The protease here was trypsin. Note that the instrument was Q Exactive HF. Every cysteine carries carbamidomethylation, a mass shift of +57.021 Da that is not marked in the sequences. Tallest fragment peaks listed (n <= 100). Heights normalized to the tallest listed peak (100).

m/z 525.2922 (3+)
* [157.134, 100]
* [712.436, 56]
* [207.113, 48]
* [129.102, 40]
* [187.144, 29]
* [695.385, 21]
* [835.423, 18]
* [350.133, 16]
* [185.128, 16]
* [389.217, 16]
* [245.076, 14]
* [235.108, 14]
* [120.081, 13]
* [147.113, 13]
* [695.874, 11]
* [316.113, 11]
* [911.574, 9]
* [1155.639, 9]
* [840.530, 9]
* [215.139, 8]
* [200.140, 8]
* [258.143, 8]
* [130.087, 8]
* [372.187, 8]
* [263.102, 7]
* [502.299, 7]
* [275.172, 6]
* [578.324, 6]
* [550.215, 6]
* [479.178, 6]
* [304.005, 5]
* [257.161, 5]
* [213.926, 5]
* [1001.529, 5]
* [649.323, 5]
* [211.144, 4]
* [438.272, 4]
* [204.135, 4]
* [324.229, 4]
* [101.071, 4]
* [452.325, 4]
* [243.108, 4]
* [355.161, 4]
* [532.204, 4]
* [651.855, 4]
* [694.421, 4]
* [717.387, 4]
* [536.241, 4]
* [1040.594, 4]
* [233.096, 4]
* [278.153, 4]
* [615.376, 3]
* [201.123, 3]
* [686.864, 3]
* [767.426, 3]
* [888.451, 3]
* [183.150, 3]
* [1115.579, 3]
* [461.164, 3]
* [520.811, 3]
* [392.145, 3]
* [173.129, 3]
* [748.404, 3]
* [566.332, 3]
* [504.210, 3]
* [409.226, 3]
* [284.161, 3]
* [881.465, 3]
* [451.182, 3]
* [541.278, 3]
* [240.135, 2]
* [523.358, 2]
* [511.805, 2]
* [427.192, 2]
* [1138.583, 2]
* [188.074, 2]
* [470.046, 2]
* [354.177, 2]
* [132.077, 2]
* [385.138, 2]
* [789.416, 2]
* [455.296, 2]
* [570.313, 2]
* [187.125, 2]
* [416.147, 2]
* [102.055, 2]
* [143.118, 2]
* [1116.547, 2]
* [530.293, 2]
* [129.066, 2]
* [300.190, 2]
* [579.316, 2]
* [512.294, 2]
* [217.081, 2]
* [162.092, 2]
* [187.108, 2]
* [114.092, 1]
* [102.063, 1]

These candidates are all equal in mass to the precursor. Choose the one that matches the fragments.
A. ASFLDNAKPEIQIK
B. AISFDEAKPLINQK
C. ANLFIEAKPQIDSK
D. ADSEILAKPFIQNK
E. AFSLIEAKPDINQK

The peptide is AISFDEAKPLINQK (B). The b and y ions that match come to 5 for A, 15 for B, 1 for C, 3 for D and 6 for E.

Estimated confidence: confident
Labelled peaks: 101.071 is immonium Q; 102.055 is immonium E; 120.081 is immonium F; 129.102 is y(1)-H2O; 130.087 is y(1)-NH3; 147.113 is y(1); 157.134 is a(2); 173.129 is IS-CO internal; 183.150 is PL-CO internal; 185.128 is b(2); 200.140 is AK internal; 201.123 is IS internal; 207.113 is SF-CO internal; 211.144 is PL internal; 217.081 is DE-CO internal; 235.108 is SF internal; 243.108 is NQ internal; 245.076 is DE internal; 257.161 is y(2)-H2O; 258.143 is y(2)-NH3; 263.102 is FD internal; 275.172 is y(2); 316.113 is DEA internal; 324.229 is PLI internal; 350.133 is SFD internal; 372.187 is y(3)-NH3; 389.217 is y(3); 392.145 is FDE internal; 438.272 is PLIN internal; 452.325 is KPLI internal; 479.178 is SFDE internal; 502.299 is y(4); 511.805 is y(9)-H2O++; 512.294 is y(9)-NH3++; 520.811 is y(9)++; 566.332 is PLINQ internal; 578.324 is y(10)++; 615.376 is y(5); 651.855 is y(11)++; 686.864 is y(12)-NH3++; 695.385 is y(12)++; 712.436 is y(6); 840.530 is y(7); 911.574 is y(8); 1040.594 is y(9); 1155.639 is y(10)